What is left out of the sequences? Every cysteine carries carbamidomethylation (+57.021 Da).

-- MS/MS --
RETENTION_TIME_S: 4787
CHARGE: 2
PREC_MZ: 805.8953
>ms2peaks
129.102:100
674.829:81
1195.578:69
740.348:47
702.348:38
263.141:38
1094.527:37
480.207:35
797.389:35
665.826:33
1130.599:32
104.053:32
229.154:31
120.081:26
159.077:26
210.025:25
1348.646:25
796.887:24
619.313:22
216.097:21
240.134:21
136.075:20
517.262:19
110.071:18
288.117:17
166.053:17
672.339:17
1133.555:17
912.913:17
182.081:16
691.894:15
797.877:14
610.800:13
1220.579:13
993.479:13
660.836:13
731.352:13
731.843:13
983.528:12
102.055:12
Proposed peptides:
1) TGEKTTMRDLSQML, probability 99%
Modified residues: none | Formula: C65H115N19O24S2 | Mass error: -2.7 ppm | Backbone bonds with an ion: 9 of 13 | Protein match: Syntaxin-binding protein 1 (STXBP1, P61764) | Neutral mass: 1609.776 Da | Specificity: one end was not made by the enzyme | Order not shown by the fragments: T1-G2, M7-L10
Annotation: 263.141 y2 +ML, 993.479 y8, 1094.527 y9 +T, 1195.578 y10 +T, 159.077 b2 +TG, 288.117 b3 +E, 517.262 b5 +KT, 1133.555 b10, 1220.579 b11 +S, 610.800 b11^2, 1348.646 b12 +Q, 674.829 b12^2, 740.348 b13^2 +M, 665.826 b12-H2O^2, 731.843 b13-NH3^2, 796.887 p-H2O^2, 797.389 p-NH3^2, 216.097 int(SQ), 102.055 E immonium, 104.053 M immonium

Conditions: Organism: Homo sapiens. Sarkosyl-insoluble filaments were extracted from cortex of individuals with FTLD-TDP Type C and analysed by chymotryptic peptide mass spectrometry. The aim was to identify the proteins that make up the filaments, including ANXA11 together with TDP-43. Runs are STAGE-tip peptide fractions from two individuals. Cleavage enzyme: chymotrypsin. Fragmentation was carried out by HCD, with Q Exactive Plus as the instrument.